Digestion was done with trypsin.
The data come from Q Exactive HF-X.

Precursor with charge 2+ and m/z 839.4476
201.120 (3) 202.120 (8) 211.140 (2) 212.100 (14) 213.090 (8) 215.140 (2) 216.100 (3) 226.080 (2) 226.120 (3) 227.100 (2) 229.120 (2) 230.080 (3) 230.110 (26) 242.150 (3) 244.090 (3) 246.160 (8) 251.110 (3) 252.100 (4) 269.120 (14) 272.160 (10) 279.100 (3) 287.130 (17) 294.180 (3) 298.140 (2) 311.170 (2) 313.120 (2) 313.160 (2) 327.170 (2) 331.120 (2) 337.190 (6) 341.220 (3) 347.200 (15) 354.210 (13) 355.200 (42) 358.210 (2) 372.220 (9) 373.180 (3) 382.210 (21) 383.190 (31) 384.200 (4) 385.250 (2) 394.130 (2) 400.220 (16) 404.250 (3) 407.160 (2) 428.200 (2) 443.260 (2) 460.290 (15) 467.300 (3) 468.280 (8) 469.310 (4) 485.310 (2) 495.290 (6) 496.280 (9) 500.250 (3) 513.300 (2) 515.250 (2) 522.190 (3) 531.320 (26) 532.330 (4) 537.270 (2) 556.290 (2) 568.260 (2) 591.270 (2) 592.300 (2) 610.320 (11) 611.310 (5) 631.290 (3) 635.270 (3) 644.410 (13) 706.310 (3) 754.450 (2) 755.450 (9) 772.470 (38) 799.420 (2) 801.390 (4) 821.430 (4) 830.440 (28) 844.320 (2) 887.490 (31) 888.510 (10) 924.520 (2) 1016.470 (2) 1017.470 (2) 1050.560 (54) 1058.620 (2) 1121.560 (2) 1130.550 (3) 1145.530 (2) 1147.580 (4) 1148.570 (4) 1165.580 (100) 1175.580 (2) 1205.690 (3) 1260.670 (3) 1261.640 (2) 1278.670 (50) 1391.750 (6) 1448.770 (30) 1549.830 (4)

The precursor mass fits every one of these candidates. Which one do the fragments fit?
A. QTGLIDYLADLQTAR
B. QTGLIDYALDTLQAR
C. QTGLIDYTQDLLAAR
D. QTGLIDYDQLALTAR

Candidate D, QTGLIDYDQLALTAR. b and y ions with a match: 13 for A, 12 for B, 12 for C and 18 for D.

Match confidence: 99%
Fragment ions:
246.160 y2
347.200 y3
460.290 y4
531.320 y5
644.410 y6
772.470 y7
887.490 y8
1050.560 y9
1165.580 y10
1278.670 y11
1391.750 y12
1448.770 y13
1549.830 y14
230.110 b2
287.130 b3
400.220 b4
513.300 b5
1147.580 b10
443.260 y4-NH3
754.450 y7-H2O
755.450 y7-NH3
1148.570 y10-NH3
1260.670 y11-H2O
1261.640 y11-NH3
212.100 b2-H2O
213.090 b2-NH3
269.120 b3-H2O
382.210 b4-H2O
383.190 b4-NH3
495.290 b5-H2O
496.280 b5-NH3
610.320 b6-H2O
611.310 b6-NH3
1016.470 b9-H2O
1017.470 b9-NH3
1130.550 b10-NH3
202.120 a2
485.310 a5
830.440 precursor-H2O++
215.140 int(LT)
229.120 int(ID)
242.150 int(QL)
272.160 int(TGL)
279.100 int(DY)